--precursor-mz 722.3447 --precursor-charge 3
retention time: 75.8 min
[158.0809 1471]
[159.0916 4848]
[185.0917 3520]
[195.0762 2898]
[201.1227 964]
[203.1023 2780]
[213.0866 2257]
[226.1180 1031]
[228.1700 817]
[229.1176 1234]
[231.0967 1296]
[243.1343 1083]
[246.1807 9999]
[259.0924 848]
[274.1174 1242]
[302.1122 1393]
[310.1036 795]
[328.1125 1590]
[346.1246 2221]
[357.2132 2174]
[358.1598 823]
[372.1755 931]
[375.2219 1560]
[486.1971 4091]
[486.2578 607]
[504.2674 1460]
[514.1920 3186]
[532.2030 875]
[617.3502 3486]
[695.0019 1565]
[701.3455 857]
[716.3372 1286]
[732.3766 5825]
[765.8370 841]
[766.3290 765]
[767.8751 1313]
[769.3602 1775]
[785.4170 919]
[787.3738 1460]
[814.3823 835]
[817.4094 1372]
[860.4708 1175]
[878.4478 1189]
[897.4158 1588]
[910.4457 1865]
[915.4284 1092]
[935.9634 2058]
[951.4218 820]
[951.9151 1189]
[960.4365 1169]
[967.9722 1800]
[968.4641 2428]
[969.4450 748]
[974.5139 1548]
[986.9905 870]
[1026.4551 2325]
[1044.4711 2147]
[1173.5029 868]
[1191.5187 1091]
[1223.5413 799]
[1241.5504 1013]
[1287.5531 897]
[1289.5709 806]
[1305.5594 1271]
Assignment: ETDWVRQEM(ox)NKDLEEVK
Conf.: 99%
Modified residues: oxidation on M9; Chemical formula: C91H145N25O34S; Theoretical neutral mass: 2164.0106 Da; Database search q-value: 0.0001
Ion assignments: 246.1807 y2; 732.3766 y6; 159.0916 immonium W; 617.3502 y5; 514.1920 b4-18; 203.1023 a2; 1026.4551 b8-18; 213.0866 b2-18; 346.1246 b3; 357.2132 y3-18; 1044.4711 b8; 935.9634 y15-64(2+); 910.4457 y14(2+); 967.9722 y15(2+); 769.3602 b6-18; 328.1125 b3-18; 897.4158 b7-18; 375.2219 y3; 974.5139 y8; 504.2674 y4; 787.3738 b6; 302.1122 DW internal; 817.4094 y13(2+); 767.8751 y12(2+); 231.0967 b2; 716.3372 precursor-18(3+); 1305.5594 b10; 274.1174 DW-28 internal; 229.1176 DL internal; 878.4478 y14-64(2+); 951.9151 b15-17(2+); 860.4708 y7; 960.4365 b15(2+); 915.4284 b7; 1191.5187 b9; 243.1343 LE internal; 1241.5504 b10-64; 201.1227 DL-28 internal; 372.1755 LEE internal; 785.4170 y13-64(2+); 1287.5531 b10-18; 532.2030 b4; 1173.5029 b9-18; 259.0924 EE internal; 765.8370 b12-18(2+); 358.1598 DLE internal; 951.4218 b15-18(2+); 228.1700 y2-18; 766.3290 b12-17(2+); 486.2578 y4-18

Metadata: Cleaved with trypsin. For these measurements the instrument was Q Exactive Plus.